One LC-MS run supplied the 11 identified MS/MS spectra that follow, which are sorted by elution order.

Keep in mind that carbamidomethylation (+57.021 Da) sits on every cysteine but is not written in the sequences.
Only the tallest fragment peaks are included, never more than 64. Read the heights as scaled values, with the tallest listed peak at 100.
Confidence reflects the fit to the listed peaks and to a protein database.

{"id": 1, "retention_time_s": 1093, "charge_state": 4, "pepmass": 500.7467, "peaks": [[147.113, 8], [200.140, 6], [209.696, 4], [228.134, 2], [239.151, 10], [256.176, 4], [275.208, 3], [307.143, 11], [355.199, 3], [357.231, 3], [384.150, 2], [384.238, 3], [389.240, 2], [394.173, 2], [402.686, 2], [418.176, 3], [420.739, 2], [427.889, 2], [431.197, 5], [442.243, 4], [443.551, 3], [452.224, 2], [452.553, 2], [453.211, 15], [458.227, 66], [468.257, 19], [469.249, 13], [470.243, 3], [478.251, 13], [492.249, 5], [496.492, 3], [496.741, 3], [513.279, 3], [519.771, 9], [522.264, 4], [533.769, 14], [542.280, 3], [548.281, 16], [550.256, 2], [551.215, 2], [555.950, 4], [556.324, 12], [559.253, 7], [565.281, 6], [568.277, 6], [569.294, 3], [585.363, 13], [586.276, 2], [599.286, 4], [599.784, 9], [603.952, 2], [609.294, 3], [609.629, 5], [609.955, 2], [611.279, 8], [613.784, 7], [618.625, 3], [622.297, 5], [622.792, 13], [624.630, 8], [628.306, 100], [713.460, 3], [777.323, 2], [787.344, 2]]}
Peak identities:
147.113,y1+
307.143,y2+
551.215,y4+
402.686,y6++
453.211,y7++
559.253,y9++
458.227,y11+++
228.134,b2+
384.238,b3+
513.279,b4+
628.306,b5+
442.243,b7++
548.281,b9++
522.264,b13+++
565.281,b14+++
618.625,b15+++
418.176,y3-H2O+
787.344,y6-NH3+
394.173,y6-NH3++
611.279,b5-NH3+
200.140,a2+
496.492,p-NH3++++
256.176,int(VR)
468.257,int(DVRP)
496.741,p-NH3++++ isotope
Suggested sequence: NLREDVRPDTPRDECK
Certainty: 99%
Modified residues: only the fixed ones
Monoisotopic mass: 1998.9541 Da
Residues the ladder does not order: N1-L2, V6-R7, P8-D9, P11-R12

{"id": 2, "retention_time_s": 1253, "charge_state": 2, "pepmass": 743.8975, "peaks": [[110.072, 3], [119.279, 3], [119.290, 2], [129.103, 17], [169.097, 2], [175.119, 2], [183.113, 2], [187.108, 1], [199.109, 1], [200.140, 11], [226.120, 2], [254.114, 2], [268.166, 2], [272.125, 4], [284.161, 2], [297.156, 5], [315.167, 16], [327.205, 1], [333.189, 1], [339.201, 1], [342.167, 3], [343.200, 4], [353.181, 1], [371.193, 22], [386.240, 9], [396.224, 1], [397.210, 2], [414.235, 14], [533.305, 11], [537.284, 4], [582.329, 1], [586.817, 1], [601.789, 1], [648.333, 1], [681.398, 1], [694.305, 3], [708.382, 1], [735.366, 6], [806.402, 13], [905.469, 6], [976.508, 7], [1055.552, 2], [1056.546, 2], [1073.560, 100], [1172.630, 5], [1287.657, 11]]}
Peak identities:
175.119,y1+
333.189,y3+
533.305,y5+
648.333,y6+
735.366,y7+
806.402,y8+
905.469,y9+
976.508,y10+
1073.560,y11+
537.284,y11++
1172.630,y12+
586.817,y12++
1287.657,y13+
708.382,y14++
200.140,b2+
315.167,b3+
414.235,b4+
582.329,b6+
681.398,b7+
1055.552,y11-H2O+
183.113,b2-NH3+
297.156,b3-H2O+
396.224,b4-H2O+
397.210,b4-NH3+
386.240,a4+
169.097,int(PA)
268.166,int(VPA)
339.201,int(PAVA)
343.200,int(KDV)
1056.546,y11-H2O+ isotope
Suggested sequence: AKDVPAVASDSITGR
Certainty: 99%
Modified residues: none
Monoisotopic mass: 1485.7787 Da
Residues the ladder does not order: S11-I12, T13-G14

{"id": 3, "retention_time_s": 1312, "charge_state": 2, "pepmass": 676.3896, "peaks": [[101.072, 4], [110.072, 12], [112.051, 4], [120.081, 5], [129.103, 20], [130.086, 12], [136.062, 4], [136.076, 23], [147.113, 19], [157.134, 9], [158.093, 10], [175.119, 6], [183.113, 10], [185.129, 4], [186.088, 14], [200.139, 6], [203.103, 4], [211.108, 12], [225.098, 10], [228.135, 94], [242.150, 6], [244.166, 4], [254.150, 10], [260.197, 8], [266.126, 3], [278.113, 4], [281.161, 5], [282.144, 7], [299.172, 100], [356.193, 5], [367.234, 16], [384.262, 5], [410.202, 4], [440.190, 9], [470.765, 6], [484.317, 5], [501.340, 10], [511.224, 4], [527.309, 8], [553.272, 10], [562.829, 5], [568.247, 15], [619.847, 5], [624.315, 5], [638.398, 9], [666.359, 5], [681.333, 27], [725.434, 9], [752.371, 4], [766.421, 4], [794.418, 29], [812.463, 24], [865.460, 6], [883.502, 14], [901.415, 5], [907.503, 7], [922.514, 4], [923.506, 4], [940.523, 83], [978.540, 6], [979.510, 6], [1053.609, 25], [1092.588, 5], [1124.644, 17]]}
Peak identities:
147.113,y1+
260.197,y2+
501.340,y4+
638.398,y5+
725.434,y6+
812.463,y7+
883.502,y8+
940.523,y9+
470.765,y9++
1053.609,y10+
527.309,y10++
1124.644,y11+
562.829,y11++
619.847,y12++
228.135,b2+
299.172,b3+
1092.588,b11+
129.103,y1-H2O+
130.086,y1-NH3+
484.317,y4-NH3+
922.514,y9-H2O+
211.108,b2-NH3+
281.161,b3-H2O+
282.144,b3-NH3+
200.139,a2+
157.134,int(AL-CO)
158.093,int(NA-CO)
185.129,int(AL)
186.088,int(NA)
225.098,int(SH)
242.150,int(QL)
266.126,int(HQ)
356.193,int(NALG)
440.190,int(SSHQ)
101.072,imm Q
110.072,imm H
Suggested sequence: INALGASSHQLIK
Certainty: 99%
Modified residues: none
Monoisotopic mass: 1350.7619 Da
Residues the ladder does not order: Q10-L11

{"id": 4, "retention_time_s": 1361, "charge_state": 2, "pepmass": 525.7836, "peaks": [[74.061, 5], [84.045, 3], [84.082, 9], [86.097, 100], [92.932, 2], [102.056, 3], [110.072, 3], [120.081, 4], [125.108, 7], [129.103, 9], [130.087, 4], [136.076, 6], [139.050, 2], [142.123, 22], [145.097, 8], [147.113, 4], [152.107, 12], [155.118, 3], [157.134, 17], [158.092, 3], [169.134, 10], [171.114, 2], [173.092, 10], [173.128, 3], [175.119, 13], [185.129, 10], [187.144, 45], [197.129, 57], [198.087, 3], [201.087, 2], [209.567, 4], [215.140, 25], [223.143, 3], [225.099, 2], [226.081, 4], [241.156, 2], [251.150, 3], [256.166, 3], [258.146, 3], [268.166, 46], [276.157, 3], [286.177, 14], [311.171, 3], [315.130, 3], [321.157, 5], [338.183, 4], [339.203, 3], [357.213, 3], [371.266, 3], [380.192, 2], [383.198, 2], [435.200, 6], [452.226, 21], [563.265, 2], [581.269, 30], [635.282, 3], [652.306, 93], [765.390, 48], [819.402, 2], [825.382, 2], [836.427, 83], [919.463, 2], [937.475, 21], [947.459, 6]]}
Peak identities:
175.119,y1+
338.183,y2+
452.226,y3+
581.269,y4+
652.306,y5+
765.390,y6+
383.198,y6++
836.427,y7+
937.475,y8+
215.140,b2+
286.177,b3+
158.092,y1-NH3+
321.157,y2-NH3+
435.200,y3-NH3+
635.282,y5-NH3+
819.402,y7-NH3+
919.463,y8-H2O+
197.129,b2-H2O+
268.166,b3-H2O+
187.144,a2+
145.097,int(TA-CO)
157.134,int(AL-CO)
173.092,int(TA)
185.129,int(AL)
201.087,int(AE)
256.166,int(ALA)
315.130,int(AEN)
357.213,int(TALA)
74.061,imm T
84.045,imm E-H2O
86.097,imm L/I
102.056,imm E
136.076,imm Y
Suggested sequence: LTALAENYR
Certainty: 99%
Modified residues: none
Monoisotopic mass: 1049.5506 Da
From protein: Apolipoprotein B (APOB, A0A452SJS0)
Residues the ladder does not order: none

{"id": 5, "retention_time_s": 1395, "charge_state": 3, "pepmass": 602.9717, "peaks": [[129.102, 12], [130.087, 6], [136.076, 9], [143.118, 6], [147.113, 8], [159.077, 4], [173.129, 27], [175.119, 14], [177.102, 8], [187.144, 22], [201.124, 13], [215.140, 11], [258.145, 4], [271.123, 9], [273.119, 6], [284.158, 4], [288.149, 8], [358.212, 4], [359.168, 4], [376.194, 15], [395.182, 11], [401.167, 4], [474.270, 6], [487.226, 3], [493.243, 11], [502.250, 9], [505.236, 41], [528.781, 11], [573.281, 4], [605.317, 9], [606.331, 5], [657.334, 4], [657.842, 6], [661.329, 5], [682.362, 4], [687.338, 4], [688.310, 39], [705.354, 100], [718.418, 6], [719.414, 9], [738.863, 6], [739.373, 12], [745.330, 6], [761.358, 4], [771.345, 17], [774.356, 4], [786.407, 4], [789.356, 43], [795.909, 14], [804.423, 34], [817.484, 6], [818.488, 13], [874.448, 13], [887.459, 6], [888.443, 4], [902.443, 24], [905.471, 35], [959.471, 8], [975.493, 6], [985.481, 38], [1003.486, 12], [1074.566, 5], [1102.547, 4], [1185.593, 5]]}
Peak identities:
175.119,y1+
376.194,y3+
505.236,y4+
705.354,y6+
804.423,y7+
905.471,y8+
288.149,b2+
573.281,b5+
688.310,b6+
789.356,b7+
395.182,b7++
902.443,b8+
1003.486,b9+
502.250,b9++
1102.547,b10+
359.168,y3-NH3+
487.226,y4-H2O+
687.338,y6-H2O+
786.407,y7-H2O+
887.459,y8-H2O+
888.443,y8-NH3+
271.123,b2-NH3+
771.345,b7-H2O+
985.481,b9-H2O+
493.243,b9-H2O++
1185.593,b11-H2O+
761.358,a7+
874.448,a8+
975.493,a9+
1074.566,a10+
173.129,int(TV-CO)
187.144,int(TL-CO)
201.124,int(TV)
215.140,int(TL)
401.167,int(PSTD)
Suggested sequence: MRPSTDTLTVTVENSR
Certainty: 99%
Modified residues: none
Monoisotopic mass: 1805.8942 Da
Residues the ladder does not order: M1-R2, P3-T5, T11-V12, N14-S15

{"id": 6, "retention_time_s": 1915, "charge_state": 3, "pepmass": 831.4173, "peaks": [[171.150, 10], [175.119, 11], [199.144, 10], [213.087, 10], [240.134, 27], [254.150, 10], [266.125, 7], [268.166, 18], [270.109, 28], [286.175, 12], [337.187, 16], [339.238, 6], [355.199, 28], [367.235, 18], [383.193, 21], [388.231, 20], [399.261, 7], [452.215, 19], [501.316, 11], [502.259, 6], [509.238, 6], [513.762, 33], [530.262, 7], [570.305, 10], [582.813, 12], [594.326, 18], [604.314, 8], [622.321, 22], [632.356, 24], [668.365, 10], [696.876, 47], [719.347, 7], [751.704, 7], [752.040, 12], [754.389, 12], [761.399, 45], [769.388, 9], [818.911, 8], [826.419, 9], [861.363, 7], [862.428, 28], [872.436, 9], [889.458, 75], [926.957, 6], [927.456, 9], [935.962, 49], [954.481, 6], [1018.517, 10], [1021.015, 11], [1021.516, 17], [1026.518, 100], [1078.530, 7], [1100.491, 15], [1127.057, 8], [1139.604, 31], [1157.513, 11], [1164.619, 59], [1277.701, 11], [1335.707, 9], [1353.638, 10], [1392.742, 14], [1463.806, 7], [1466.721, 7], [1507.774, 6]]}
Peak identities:
175.119,y1+
388.231,y4+
501.316,y5+
632.356,y6+
761.399,y7+
889.458,y8+
1026.518,y9+
513.762,y9++
1139.604,y10+
570.305,y10++
668.365,y12++
1392.742,y13+
696.876,y13++
1507.774,y14+
754.389,y14++
818.911,y15++
862.428,y16++
935.962,y17++
1021.015,y19++
1078.530,y20++
1127.057,y21++
751.704,y21+++
240.134,b2+
337.187,b3+
452.215,b4+
509.238,b5+
622.321,b6+
769.388,b7+
1100.491,b10+
1157.513,b11+
1353.638,b13+
1466.721,b14+
872.436,y8-NH3+
926.957,y17-H2O++
927.456,y17-NH3++
604.314,b6-H2O+
594.326,a6+
213.087,int(PD)
254.150,int(GPV)
266.125,int(HQ)
270.109,int(PDG)
367.235,int(GPVI)
383.193,int(PDGI)
530.262,int(PDGIF)
752.040,y21+++ isotope
1021.516,y19++ isotope
Suggested sequence: (-17.03)-QKPDGIFSEDGPVIHQEMIGGVR
Certainty: 99%
Modified residues: cyclisation to pyroglutamate on the N-terminus
Monoisotopic mass: 2491.2166 Da
Residues the ladder does not order: Q1-K2, P12-V13, G20-V22

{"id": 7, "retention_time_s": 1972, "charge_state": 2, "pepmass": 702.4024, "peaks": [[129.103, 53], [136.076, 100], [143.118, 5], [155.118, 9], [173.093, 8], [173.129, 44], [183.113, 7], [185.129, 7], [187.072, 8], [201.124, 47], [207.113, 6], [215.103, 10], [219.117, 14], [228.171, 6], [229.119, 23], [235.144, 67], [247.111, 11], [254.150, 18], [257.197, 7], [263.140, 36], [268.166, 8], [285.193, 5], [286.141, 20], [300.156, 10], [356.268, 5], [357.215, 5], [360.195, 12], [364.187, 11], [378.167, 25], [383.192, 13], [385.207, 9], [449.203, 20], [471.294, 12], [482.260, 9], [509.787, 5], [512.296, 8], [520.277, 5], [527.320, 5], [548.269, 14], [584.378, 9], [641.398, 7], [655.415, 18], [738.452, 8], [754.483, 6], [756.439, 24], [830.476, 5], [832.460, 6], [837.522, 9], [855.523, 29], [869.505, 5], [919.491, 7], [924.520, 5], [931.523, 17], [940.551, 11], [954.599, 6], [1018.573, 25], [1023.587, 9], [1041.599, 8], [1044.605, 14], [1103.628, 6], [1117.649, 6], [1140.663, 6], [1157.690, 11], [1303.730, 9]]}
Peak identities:
830.476,y7+
931.523,y8+
1044.605,y9+
1157.690,y10+
247.111,b2+
360.195,b3+
1140.663,y10-NH3+
183.113,b2-CH4SO+
219.117,a2+
Suggested sequence: M(+15.99)VIITALETIQR
Certainty: 90%
Modified residues: oxidation on M1
Monoisotopic mass: 1402.7854 Da
Residues the ladder does not order: M1-V2, A6-R12

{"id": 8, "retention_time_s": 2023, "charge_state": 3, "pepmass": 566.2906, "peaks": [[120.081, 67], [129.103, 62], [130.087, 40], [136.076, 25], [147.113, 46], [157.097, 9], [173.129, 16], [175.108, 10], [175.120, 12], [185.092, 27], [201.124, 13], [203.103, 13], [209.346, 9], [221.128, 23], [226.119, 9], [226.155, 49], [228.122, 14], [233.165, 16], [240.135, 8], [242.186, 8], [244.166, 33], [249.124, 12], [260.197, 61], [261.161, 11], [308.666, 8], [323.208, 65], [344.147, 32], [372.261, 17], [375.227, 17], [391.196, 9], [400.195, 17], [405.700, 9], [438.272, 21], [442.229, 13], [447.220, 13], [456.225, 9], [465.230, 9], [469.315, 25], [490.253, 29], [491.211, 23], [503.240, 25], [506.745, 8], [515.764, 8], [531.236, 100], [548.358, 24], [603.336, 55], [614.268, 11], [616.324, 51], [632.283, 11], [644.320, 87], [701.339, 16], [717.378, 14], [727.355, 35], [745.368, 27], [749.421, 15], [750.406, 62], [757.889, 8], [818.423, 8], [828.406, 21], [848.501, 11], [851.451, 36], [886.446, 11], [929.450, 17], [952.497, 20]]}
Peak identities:
147.113,y1+
260.197,y2+
375.227,y3+
490.253,y4+
603.336,y5+
750.406,y6+
851.451,y7+
952.497,y8+
400.195,b4+
531.236,b5+
644.320,b6+
745.368,b7+
129.103,y1-H2O+
130.087,y1-NH3+
242.186,y2-H2O+
727.355,b7-H2O+
828.406,b8-H2O+
929.450,b9-H2O+
465.230,b9-H2O++
503.240,a5+
616.324,a6+
175.108,int(TT-CO)
185.092,int(TT-H2O)
203.103,int(TT)
221.128,int(TF-CO)
233.165,int(FL-CO)
249.124,int(TF)
261.161,int(FL)
344.147,int(LDD)
491.211,int(FLDD)
120.081,imm F
Suggested sequence: GRDAMLTTTFLDDIK
Certainty: 99%
Modified residues: none
Monoisotopic mass: 1695.8502 Da
From protein: Complement component C9 (C9, A0A384C7Q7)
Residues the ladder does not order: G1-A4

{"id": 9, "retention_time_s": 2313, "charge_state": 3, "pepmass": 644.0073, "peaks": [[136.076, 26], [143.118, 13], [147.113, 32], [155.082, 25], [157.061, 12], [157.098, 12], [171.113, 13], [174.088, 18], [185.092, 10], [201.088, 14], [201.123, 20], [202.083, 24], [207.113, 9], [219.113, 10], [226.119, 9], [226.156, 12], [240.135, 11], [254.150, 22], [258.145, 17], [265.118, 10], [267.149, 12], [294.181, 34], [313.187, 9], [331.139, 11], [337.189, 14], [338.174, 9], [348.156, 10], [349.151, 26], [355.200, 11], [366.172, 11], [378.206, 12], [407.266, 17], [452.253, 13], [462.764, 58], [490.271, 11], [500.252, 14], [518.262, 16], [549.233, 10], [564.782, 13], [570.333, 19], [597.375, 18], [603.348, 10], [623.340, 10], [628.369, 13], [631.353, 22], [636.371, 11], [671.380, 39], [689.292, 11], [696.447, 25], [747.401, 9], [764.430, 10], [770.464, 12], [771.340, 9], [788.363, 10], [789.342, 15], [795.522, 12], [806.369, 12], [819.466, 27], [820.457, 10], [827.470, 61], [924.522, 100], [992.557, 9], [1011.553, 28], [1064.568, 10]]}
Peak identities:
147.113,y1+
294.181,y2+
407.266,y3+
570.333,y4+
671.380,y5+
827.470,y7+
924.522,y8+
462.764,y8++
1011.553,y9+
202.083,b2+
349.151,b3+
549.233,b5+
806.369,b8+
747.401,y14-NH3++
331.139,b3-H2O+
788.363,b8-H2O+
789.342,b8-NH3+
174.088,a2+
143.118,int(GL-CO)
155.082,int(PG)
157.098,int(GV)
171.113,int(GL)
185.092,int(SP)
201.088,int(AE)
201.123,int(VT)
219.113,int(FA)
240.135,int(VTG-H2O)
254.150,int(PGV)
258.145,int(VTG)
265.118,int(TY)
348.156,int(FAE)
355.200,int(GLSP)
378.206,int(TYL)
518.262,int(PGVTY)
136.076,imm Y
Suggested sequence: NSFAEVTGLSPGVTYLFK
Certainty: 99%
Modified residues: none
Monoisotopic mass: 1928.9884 Da
Residues the ladder does not order: N1-S2, A4-E5, V6-G8, G12-V13

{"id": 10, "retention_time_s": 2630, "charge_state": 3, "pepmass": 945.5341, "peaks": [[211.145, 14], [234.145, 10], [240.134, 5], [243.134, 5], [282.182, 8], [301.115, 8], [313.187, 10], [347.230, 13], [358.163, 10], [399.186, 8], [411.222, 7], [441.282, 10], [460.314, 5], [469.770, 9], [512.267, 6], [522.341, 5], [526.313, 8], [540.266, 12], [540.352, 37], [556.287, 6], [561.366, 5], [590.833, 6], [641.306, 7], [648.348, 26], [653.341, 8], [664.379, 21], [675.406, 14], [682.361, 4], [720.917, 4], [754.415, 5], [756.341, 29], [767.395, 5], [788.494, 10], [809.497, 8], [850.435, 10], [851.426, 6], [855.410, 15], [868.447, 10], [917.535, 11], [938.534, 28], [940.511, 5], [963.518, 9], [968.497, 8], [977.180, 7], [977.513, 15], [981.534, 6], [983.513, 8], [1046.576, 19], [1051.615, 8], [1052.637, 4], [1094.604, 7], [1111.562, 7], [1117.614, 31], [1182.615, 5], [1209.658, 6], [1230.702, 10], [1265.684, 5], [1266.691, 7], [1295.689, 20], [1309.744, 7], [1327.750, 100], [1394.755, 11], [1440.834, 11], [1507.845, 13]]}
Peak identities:
234.145,y2+
347.230,y3+
460.314,y4+
561.366,y5+
675.406,y6+
788.494,y7+
917.535,y8+
1046.576,y9+
1117.614,y10+
1230.702,y11+
1327.750,y12+
664.379,y12++
1440.834,y13+
720.917,y13++
313.187,b3+
441.282,b4+
540.352,b5+
809.497,b8+
938.534,b9+
469.770,b9++
1051.615,b10+
526.313,b10++
590.833,b11++
1295.689,b12+
648.348,b12++
1394.755,b13+
1507.845,b14+
1309.744,y12-H2O+
940.511,y17-NH3++
522.341,b5-H2O+
211.145,int(LP)
243.134,int(EL)
282.182,int(PLA)
358.163,int(LED)
399.186,int(PTAE)
411.222,int(PLAE)
540.266,int(PLAEE)
Suggested sequence: LAQKVPTAELEDVLPLAEEINTILSK
Certainty: 99%
Modified residues: none
Monoisotopic mass: 2833.5688 Da
Residues the ladder does not order: L1-Q3, P6-A8, S25-K26

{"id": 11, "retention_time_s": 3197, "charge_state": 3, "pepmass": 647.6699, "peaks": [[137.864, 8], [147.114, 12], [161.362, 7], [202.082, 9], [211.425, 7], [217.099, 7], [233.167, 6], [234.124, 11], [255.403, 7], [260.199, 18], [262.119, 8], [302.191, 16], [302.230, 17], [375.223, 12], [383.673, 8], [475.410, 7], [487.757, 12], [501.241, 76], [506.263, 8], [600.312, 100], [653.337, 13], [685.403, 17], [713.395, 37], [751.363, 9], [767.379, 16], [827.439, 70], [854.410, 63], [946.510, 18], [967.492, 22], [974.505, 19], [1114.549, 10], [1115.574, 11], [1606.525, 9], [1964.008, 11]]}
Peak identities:
147.114,y1+
260.199,y2+
375.223,y3+
506.263,y4+
653.337,y5+
767.379,y6+
854.410,y7+
967.492,y8+
1114.549,y9+
501.241,b5+
600.312,b6+
713.395,b7+
827.439,b8+
974.505,b9+
487.757,b9++
685.403,a7+
946.510,a9+
202.082,int(SN)
234.124,int(NF-CO)
262.119,int(NF)
Suggested sequence: RAGTDVINFLSNFMDLK
Certainty: 99%
Modified residues: none
Monoisotopic mass: 1939.9826 Da
Residues the ladder does not order: R1-D5

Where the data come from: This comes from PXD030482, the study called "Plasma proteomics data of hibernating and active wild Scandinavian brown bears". Sampled organism(s): Ursus arctos arctos. Recorded for this sample: material: blood plasma (EDTA); extract: 50K MWCO filter permeate. Proteolysis was carried out with trypsin. The fragmentation method was HCD, and the measurements were made on Q Exactive HF.